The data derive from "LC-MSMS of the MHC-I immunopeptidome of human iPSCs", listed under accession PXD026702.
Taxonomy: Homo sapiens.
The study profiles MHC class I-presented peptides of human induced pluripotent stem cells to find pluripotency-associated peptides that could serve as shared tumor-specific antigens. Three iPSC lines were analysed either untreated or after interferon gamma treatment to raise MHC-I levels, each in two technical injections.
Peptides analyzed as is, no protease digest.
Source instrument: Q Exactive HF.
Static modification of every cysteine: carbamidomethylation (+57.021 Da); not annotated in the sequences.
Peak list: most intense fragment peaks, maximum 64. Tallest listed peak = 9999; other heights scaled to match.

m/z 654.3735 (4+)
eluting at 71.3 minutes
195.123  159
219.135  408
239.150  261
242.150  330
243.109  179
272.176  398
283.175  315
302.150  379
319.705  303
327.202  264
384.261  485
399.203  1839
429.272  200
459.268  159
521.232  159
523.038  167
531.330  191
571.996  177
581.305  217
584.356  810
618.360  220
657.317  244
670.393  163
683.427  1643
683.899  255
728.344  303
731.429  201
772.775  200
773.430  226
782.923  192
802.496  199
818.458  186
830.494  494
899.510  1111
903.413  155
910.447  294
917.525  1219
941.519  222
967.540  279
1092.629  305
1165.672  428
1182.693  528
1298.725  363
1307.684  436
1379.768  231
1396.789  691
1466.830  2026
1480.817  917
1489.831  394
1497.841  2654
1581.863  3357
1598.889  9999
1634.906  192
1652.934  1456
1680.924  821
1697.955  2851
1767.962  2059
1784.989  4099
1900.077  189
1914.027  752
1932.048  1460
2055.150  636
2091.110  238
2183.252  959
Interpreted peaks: y6+ = 657.32; y8+ = 941.52; y10+ = 1182.69; y12+ = 1396.79; y13+ = 1497.84; y14+ = 1598.89; y15+ = 1697.96; y16+ = 1784.99; y17+ = 1932.05; b5+ = 584.36; b6+ = 683.43; b7+ = 830.49; b8+ = 917.53; b8++ = 459.27; b14++ = 773.43; y2-H2O+ = 243.11; y10-NH3+ = 1165.67; y12-NH3+ = 1379.77; y13-NH3+ = 1480.82; y14-NH3+ = 1581.86; y15-NH3+ = 1680.92; y16-NH3+ = 1767.96; y17-H2O+ = 1914.03; b8-H2O+ = 899.51; a2+ = 272.18; a7+ = 802.50; int LQ = 242.15; int KGVV = 384.26
Peptide call: WLKGVVFSVTTVDLKRKPADLQN
Certainty: 0.99
Molecular formula: C120H196N32O33
Error: +0.2 ppm
Backbone bonds with an ion: 11 of 22
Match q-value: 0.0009
Protein: Chloride intracellular channel protein 4 (CLIC4, Q9Y696)
Species: Homo sapiens
Neutral mass: 2613.465 Da
Residues the ladder does not order: W1-V5, V12-D13, R16-K17, P18-N23